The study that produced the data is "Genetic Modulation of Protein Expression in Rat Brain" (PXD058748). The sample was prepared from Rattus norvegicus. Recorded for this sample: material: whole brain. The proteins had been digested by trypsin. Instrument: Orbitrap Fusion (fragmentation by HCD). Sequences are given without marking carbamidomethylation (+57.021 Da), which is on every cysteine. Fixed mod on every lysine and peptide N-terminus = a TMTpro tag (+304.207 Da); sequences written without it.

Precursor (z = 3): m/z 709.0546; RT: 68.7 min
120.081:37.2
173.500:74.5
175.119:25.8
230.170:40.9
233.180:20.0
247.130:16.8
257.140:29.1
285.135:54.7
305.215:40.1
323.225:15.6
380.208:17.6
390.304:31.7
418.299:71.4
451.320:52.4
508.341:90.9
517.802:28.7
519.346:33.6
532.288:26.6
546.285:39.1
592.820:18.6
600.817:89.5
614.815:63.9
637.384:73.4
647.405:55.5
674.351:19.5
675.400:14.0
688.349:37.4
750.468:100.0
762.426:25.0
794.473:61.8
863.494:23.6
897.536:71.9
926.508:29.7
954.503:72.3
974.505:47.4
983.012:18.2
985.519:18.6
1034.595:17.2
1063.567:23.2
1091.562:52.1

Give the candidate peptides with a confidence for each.
ITQFCHHFLEGK [0.99]

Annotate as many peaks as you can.
immonium F	120.08
int. HF-CO	257.14
int. HF	285.14
cleaved tag	305.22
a1+	390.30
b1+	418.30
y1+	451.32
y2+	508.34
y6++	517.80
b2+	519.35
b6++	546.29
b7++	614.82
y3+	637.38
b3+	647.41
b8++	688.35
y4+	750.47
b4+	794.47
y5+	897.54
a5+	926.51
b5+	954.50
y6+	1034.60
a6+	1063.57
b6+	1091.56

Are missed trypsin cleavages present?
None present.

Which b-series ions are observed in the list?
b1, b2, b3, b4, b5, b6, b7 and b8.

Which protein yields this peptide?
Protein disulfide-isomerase (P4hb, P04785), residues 341 to 352.

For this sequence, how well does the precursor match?
Referenced to the computed m/z of 709.0551, the error is -0.7 ppm.